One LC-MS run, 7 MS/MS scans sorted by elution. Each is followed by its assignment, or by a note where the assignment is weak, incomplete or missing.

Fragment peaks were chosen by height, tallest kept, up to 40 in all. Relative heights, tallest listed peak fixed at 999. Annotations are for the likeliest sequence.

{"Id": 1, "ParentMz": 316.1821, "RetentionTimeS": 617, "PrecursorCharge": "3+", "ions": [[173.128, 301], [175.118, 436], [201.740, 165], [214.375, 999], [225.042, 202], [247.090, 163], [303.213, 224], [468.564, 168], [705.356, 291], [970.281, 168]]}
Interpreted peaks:
  175.118 y1
  303.213 y2
  705.356 y6
Candidates:
  KIDTGEKR, 0.90
Bonds covered: 3 of 7 | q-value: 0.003

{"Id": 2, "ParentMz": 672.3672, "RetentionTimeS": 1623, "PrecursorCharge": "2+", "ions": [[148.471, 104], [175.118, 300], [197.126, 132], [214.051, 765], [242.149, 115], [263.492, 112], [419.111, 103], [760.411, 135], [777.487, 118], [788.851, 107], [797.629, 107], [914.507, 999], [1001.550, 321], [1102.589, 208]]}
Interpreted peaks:
  175.118 y1
  242.149 b3
  914.507 y10
  1001.550 y11
  1102.589 y12
Candidates:
  AAVTSPGGTTAAALR, 0.90
Bonds covered: 4 of 14 | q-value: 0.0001

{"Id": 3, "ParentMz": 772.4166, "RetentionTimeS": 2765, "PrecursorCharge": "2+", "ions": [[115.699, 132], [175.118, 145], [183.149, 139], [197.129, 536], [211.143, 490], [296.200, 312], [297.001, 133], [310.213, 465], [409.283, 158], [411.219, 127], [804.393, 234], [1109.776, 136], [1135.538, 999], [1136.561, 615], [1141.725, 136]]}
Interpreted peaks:
  175.118 y1
  183.149 a2
  197.129 internal PV
  211.143 b2
  310.213 b3
  409.283 b4
  804.393 y8
  1135.538 y11
Candidates:
  IPVVPYAPYGPGSAR, 0.90
Bonds covered: 5 of 14 | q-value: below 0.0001

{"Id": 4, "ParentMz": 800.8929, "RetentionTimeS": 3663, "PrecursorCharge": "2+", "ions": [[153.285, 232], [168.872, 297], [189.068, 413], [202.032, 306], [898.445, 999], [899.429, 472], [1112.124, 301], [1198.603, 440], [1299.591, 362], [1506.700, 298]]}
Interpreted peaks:
  189.068 b2
  898.445 y8
  1198.603 y11
Candidates:
  GMLTSNVGEAYGFVR, 0.60

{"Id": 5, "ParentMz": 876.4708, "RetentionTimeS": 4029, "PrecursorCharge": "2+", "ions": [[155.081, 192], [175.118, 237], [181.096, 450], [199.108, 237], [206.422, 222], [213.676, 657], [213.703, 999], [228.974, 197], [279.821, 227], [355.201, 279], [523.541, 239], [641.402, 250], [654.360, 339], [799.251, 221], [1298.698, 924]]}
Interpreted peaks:
  175.118 y1
  355.201 b4
  654.360 y6
  1298.698 y12
Candidates:
  GVPTVPGEVYVPGEPVR, 0.90
Bonds covered: 4 of 16 | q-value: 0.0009

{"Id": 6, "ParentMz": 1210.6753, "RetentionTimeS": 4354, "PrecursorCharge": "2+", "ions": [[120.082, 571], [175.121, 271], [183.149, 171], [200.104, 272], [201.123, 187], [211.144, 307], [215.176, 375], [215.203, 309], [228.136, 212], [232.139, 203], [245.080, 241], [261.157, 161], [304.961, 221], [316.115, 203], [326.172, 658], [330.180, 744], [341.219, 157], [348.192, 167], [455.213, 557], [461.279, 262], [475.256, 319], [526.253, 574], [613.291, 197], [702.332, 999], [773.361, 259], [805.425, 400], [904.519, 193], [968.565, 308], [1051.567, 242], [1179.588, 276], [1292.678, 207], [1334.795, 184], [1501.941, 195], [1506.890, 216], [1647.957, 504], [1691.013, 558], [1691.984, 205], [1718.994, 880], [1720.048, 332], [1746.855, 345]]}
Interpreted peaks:
  200.104 b2
  316.115 internal DEA
  326.172 internal PLD
  455.213 internal PLDE
  526.253 internal PLDEA
  702.332 y7
  773.361 y8
  968.565 b9
  1334.795 b13
  1647.957 b16
  1718.994 b17
Candidates:
  AQVGELLTRPVAVTVLAPLDEASA, 0.60

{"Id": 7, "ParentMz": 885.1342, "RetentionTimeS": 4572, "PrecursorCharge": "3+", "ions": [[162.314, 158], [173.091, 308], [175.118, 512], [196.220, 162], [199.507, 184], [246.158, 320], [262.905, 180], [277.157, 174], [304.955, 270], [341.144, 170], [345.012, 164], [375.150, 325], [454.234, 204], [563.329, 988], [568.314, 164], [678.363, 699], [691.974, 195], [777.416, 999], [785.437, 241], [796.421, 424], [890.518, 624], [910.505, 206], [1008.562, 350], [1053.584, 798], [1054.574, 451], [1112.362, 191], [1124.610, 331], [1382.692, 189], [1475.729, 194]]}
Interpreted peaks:
  173.091 internal TA
  175.118 y1
  246.158 y2
  277.157 internal YL
  341.144 internal PEN
  375.150 internal TASD
  563.329 y5
  678.363 y6
  777.416 y7
  796.421 b7
  890.518 y8
  1008.562 b9
  1053.584 y9
  1124.610 y10
  1382.692 b13
Candidates:
  DVKPENILVTASDFAYLVDFGIAR, 0.90
Bonds covered: 11 of 23 | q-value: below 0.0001

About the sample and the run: Species: Mycobacterium tuberculosis. Sample details: material: cells; medium: Middlebrook 7H9 with OADC; extract: whole-cell lysate, in-gel trypsin digest. Proteins were subjected to digestion with trypsin. Instrument = Q Exactive.